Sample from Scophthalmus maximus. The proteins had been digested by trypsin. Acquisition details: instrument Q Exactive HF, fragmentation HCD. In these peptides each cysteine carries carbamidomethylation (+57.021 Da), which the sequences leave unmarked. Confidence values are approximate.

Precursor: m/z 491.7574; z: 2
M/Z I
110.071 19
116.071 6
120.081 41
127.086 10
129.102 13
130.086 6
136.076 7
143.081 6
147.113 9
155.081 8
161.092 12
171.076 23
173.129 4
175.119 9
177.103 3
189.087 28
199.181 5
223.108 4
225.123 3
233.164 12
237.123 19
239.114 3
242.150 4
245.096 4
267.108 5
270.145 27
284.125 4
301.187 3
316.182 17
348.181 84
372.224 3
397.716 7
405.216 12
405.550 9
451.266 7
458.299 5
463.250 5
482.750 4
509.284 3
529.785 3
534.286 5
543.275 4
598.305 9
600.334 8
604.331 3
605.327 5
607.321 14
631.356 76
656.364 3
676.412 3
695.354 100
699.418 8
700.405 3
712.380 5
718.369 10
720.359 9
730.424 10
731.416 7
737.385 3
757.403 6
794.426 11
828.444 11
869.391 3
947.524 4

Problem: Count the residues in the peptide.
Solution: 8 amino acid residues.

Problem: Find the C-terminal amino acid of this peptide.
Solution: That is arginine (R).

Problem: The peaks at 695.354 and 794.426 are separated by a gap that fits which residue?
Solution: Taking the difference yields 99.072, in agreement with valine (V), residue mass 99.068.

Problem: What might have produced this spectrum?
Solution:
  STVPM[Oxidation]YIR, probability 98%

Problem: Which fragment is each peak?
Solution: 175.119 (y1) | 451.266 (y3) | 598.305 (y4) | 695.354 (y5) | 348.181 (y5²⁺) | 794.426 (y6) | 397.716 (y6²⁺) | 189.087 (b2) | 631.356 (y5-CH4SO) | 316.182 (y5-CH4SO²⁺) | 730.424 (y6-CH4SO) | 171.076 (b2-H2O) | 270.145 (b3-H2O) | 161.092 (a2) | 482.750 (parent-H2O²⁺) | 245.096 (PM[Oxidation] internal) | 136.076 (Imm-Y)
Probably mixed in: GPEVDIAGPK [z=2] - 147.113 (y1) | 155.081 (b2) | 284.125 (b3) | 301.187 (y3) | 372.224 (y4) | 600.334 (y6) | 828.444 (y8)